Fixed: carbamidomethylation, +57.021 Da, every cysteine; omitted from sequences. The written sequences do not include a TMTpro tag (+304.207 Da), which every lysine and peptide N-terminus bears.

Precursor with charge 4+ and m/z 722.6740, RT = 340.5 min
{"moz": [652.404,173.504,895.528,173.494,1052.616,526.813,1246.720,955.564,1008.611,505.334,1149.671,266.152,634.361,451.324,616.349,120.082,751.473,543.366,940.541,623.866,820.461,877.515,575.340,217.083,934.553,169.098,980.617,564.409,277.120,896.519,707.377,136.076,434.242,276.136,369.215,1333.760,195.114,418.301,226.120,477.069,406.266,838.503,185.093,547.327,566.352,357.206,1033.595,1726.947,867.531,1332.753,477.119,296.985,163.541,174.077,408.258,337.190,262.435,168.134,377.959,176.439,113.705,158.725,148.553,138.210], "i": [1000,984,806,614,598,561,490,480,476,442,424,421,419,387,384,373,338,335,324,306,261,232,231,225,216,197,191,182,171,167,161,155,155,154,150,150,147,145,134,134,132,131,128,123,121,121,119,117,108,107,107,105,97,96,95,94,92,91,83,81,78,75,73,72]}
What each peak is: 543.366: y5, 955.564: y9, 1052.616: y10, 526.813: y10^2+, 1149.671: y11, 575.340: y11^2+, 1246.720: y12, 623.866: y12^2+, 1333.760: y13, 940.541: y19^2+, 406.266: b1, 505.334: b2, 652.404: b3, 751.473: b4, 838.503: b5, 895.528: b6, 1008.611: b7, 877.515: b6-H2O, 867.531: a6, 980.617: a7, 169.098: internal PA, 185.093: internal SP, 195.114: internal PP, 266.152: internal PPA, 337.190: internal PAPA, 369.215: internal PALS, 434.242: internal PPAPA, 547.327: internal PPAPAL, 120.082: imm(F)
Hits:
* TVFVSGLPPAPALSPPPPSLDLAALR | confident
Chemical formula: C129[13C]7H220N30[15N]2O36 | Cleavages seen: 13 of 25 | Protein's organism: Mus musculus | Precursor neutral mass: 2886.667 Da

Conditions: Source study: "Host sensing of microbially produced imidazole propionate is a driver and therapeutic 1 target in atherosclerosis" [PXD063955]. The sample was taken from Mus musculus. Proteins were digested with trypsin. Acquisition details: instrument Orbitrap Fusion, fragmentation HCD.